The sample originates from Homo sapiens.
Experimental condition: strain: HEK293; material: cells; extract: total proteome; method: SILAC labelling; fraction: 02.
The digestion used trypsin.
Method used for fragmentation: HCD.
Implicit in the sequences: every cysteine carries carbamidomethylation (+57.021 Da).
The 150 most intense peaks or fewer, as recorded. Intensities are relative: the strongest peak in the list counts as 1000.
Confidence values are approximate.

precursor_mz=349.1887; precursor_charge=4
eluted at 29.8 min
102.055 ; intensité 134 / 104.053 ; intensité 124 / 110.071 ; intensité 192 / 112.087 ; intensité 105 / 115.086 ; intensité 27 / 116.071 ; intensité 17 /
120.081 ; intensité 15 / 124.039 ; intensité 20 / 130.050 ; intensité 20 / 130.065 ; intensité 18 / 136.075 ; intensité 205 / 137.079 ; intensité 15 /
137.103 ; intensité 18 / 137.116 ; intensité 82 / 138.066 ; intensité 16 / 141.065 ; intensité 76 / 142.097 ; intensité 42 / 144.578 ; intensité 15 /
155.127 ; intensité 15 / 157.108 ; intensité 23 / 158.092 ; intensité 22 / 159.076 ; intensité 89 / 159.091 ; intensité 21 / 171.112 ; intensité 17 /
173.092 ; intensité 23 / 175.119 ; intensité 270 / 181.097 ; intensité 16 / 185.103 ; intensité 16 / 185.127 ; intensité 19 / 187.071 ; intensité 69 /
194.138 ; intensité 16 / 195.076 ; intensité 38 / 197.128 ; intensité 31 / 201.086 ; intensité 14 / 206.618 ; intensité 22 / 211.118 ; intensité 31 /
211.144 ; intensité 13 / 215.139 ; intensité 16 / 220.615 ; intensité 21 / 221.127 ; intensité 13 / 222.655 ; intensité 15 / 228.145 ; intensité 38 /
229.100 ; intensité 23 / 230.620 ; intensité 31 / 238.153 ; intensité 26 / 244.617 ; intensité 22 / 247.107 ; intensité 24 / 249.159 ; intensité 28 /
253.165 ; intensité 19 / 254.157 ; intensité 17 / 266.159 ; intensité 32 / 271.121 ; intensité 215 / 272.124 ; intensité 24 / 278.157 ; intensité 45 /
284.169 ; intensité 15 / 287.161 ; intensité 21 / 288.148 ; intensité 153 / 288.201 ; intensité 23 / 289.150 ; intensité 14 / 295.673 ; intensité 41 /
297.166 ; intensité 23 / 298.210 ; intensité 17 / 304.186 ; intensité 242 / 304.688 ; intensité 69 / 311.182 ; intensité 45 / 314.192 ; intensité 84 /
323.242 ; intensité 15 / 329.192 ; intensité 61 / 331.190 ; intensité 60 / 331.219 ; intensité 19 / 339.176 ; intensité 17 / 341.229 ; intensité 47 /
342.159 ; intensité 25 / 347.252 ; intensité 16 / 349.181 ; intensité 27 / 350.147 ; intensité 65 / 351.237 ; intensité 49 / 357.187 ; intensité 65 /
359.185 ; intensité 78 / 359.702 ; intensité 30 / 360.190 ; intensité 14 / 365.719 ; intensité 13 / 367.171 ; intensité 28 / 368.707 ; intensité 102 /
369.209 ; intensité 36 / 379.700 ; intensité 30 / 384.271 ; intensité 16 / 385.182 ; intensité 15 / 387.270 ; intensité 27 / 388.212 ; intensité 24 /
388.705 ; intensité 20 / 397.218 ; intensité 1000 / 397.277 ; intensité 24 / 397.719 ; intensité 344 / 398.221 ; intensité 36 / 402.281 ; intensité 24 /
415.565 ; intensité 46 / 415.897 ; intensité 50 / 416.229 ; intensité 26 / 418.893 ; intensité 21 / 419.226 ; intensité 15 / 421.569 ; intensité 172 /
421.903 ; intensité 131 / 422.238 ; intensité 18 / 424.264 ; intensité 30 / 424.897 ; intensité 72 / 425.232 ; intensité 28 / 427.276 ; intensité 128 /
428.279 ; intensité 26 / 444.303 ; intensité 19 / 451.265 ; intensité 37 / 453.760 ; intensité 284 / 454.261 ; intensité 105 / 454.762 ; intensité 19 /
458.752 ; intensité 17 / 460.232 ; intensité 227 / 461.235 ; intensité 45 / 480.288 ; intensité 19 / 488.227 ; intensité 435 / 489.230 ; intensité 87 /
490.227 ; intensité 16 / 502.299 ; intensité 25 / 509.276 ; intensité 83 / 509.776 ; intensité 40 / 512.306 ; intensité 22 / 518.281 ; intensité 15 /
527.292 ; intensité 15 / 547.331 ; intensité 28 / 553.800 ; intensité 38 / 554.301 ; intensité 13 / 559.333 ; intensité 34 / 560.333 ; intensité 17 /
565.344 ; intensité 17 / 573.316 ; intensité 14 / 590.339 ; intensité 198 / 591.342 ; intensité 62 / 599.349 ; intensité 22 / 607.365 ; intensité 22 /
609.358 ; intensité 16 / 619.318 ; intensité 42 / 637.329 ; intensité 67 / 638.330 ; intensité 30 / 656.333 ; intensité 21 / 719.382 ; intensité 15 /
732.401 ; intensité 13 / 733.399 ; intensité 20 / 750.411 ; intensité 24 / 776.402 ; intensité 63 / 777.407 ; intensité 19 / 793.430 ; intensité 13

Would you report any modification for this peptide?
No, nothing to report.

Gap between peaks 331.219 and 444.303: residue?
It works out to 113.084, which fits leucine or isoleucine (L/I) (residue mass 113.084).

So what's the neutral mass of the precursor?
The expression (m/z − 1.00728) × 4 evaluates to 1392.726 Da.

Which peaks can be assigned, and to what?
  175.119 y1
  331.219 y2
  444.303 y3
  222.655 y3^2
  607.365 y4
  304.186 y4^2
  368.707 y5^2
  793.430 y6
  397.218 y6^2
  453.760 y7^2
  518.281 y8^2
  553.800 y9^2
  421.569 y10^3
  288.148 b2
  144.578 b2^2
  359.185 b3
  488.227 b4
  244.617 b4^2
  157.108 y1-18
  158.092 y1-17
  314.192 y2-17
  427.276 y3-17
  590.339 y4-17
  295.673 y4-17^2
  719.382 y5-17
  359.702 y5-18^2
  776.402 y6-17
  388.212 y6-18^2
  388.705 y6-17^2
  509.276 y8-18^2
  271.121 b2-17
  342.159 b3-17
  385.182 b7-18^2
  331.190 a3
  460.232 a4
  159.076 internal-GE-28
  171.112 internal-LG
  173.092 internal-AE-28
  187.071 internal-GE
  201.086 internal-AE
  228.145 internal-RA
  339.176 internal-RAE-18
  357.187 internal-RAE
  102.055 imm E
  104.053 imm M
  112.087 imm R-17
  136.075 imm Y
  137.079 imm Y iso1
  272.124 b2-17 iso1
  289.150 b2 iso1
  304.688 y4^2 iso1
  360.190 b3 iso1
  369.209 y5^2 iso1
  397.719 y6^2 iso1
  398.221 y6^2 iso2
  421.903 y10^3 iso1
  422.238 y10^3 iso2
  428.279 y3-17 iso1
  454.261 y7^2 iso1
  454.762 y7^2 iso2
  461.235 a4 iso1
  489.230 b4 iso1
  509.776 y8-18^2 iso1
  554.301 y9^2 iso1
  591.342 y4-17 iso1
  777.407 y6-17 iso1

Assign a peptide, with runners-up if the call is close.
{"MRAELGEYIRR": "99%"}

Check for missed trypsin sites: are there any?
Yes: after R2 and R10 (2 in all).

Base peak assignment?
What appears at m/z 397.218 is y6^2, namely the last 6 residues (GEYIRR), charge 2+.